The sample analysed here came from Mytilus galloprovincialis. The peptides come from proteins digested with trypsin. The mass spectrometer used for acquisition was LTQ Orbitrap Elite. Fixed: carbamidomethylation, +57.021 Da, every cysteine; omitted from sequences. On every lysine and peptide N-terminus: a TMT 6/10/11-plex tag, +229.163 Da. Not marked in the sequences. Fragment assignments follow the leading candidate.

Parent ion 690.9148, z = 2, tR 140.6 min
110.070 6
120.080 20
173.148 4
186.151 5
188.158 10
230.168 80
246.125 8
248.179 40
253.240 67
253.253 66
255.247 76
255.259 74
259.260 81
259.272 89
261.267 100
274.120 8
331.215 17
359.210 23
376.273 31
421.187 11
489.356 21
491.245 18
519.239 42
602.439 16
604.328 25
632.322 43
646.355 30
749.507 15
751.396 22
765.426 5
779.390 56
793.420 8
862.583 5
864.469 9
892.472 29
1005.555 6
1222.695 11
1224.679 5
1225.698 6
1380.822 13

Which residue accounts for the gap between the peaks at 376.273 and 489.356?
It works out to 113.083, which fits leucine or isoleucine (L/I) (residue mass 113.084).

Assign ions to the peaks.
120.080 -> immonium F, 230.168 -> tag ion, 331.215 -> a_1, 359.210 -> b_1, 376.273 -> y_1, 421.187 -> int. CLF, 489.356 -> y_2, 491.245 -> a_2, 519.239 -> b_2, 602.439 -> y_3, 604.328 -> a_3, 632.322 -> b_3, 749.507 -> y_4, 751.396 -> a_4, 779.390 -> b_4, 862.583 -> y_5, 892.472 -> b_5, 1005.555 -> b_6, 1380.822 -> p

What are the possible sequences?
ECLFLIK
How sure: very high

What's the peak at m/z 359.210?
m/z 359.210 is b_1: the first residue (E), charge 1+.

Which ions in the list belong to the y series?
y1, y2, y3, y4 and y5.

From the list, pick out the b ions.
b1, b2, b3, b4, b5 and b6.

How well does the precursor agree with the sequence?
The calculated m/z comes out at 690.9199, for an error of -7.4 ppm.